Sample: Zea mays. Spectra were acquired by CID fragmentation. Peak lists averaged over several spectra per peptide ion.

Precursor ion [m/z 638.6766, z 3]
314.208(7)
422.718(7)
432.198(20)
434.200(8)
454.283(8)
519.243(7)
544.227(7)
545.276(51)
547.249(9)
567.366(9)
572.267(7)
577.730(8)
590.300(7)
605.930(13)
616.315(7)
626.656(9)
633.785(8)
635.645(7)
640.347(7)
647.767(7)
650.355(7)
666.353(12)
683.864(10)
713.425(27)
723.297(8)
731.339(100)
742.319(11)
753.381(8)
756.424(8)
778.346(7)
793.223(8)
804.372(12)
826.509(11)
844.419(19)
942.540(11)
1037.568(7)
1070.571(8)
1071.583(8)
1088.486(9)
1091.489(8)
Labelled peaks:
432.198 y3
545.276 y4
616.315 y5
731.339 y6
844.419 y7
422.718 y7 2+
1088.486 y9
713.425 b7
826.509 b8
1070.571 b10
1071.583 b10 iso1
Peptide candidates:
1. GKPAVIFIDELDAIC[Carbamidomethyl]PR (prob. 0.90)
Matched intensity: 52%
Backbone bonds with an ion: 7 of 16